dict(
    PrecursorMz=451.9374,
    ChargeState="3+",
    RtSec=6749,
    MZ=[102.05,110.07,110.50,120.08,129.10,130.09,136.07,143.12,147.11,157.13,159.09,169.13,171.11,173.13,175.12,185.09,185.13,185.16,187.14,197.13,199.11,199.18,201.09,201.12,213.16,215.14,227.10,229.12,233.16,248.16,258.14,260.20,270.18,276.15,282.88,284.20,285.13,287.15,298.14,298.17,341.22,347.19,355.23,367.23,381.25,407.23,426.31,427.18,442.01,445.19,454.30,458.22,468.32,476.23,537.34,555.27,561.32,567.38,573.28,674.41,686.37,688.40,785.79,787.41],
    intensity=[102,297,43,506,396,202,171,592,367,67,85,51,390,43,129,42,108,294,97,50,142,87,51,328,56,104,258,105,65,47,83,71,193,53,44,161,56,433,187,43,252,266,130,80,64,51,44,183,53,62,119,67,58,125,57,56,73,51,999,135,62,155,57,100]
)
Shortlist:
#1 AVVALLTIPEAEK	99%
Modified residues: none
Formula: C62H108N14O19
Theoretical neutral mass: 1352.7915 Da
Precursor mass error: -0.8 ppm
Backbone bonds with an ion: 11 of 12
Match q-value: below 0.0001
Protein's organism: Sparus aurata
Measured neutral mass: 1352.790 Da
Stretches of unproven order: A1-V2
Fragment assignments: {"102.05": "immonium E", "129.10": "y1-H2O", "130.09": "y1-NH3", "143.12": "a2", "147.11": "y1", "157.13": "int(AL-CO)", "171.11": "b2", "185.13": "int(AL)", "187.14": "int(LT-CO)", "197.13": "int(LT-H2O)", "199.11": "int(PE-CO)", "201.09": "int(EA)", "215.14": "int(LT)", "227.10": "int(PE)", "258.14": "y2-H2O", "270.18": "b3", "276.15": "y2", "284.20": "int(VAL)", "287.15": "y5 2+", "298.14": "int(PEA)", "341.22": "b4", "347.19": "y3", "426.31": "a5", "427.18": "int(PEAE)", "454.30": "b5", "458.22": "y4-H2O", "476.23": "y4", "555.27": "y5-H2O", "567.38": "b6", "573.28": "y5", "686.37": "y6", "787.41": "y7"}

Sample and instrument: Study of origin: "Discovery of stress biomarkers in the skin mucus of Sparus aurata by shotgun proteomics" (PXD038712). Sample: Sparus aurata. Sample conditions: material: skin mucus; treatment: hypoxia. enzyme=trypsin. Data were collected on Q Exactive.